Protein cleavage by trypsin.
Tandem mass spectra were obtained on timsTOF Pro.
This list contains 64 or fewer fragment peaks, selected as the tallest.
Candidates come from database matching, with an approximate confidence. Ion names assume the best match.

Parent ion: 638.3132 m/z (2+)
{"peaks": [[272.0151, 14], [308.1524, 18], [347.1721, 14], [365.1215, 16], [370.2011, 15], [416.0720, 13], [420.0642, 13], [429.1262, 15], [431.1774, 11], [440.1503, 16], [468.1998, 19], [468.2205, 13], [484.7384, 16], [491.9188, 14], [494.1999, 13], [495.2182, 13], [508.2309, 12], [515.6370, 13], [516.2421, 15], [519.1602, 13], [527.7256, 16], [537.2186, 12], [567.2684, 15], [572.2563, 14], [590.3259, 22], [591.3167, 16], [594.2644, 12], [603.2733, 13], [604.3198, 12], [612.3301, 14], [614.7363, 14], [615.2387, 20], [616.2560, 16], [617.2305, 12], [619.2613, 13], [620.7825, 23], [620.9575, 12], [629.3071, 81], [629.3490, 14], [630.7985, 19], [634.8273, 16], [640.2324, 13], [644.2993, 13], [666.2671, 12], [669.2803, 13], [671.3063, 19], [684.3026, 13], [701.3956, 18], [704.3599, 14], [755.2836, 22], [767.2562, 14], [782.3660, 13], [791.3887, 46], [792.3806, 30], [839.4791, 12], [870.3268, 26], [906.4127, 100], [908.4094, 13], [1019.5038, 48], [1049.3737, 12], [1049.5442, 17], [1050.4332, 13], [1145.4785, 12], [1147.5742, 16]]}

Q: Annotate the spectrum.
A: y8 906.4127, prec-H2O(2+) 629.3071, y9 1019.5038, y7 791.3887, y5 590.3259, b4-NH3 468.1998, y10 1147.5742, b3 370.2011, y6 704.3599, b5 572.2563, b7-NH3 782.3660, b6-NH3 669.2803

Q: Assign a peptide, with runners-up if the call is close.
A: QQLDSNLNSTR
Confidence in the match: 99%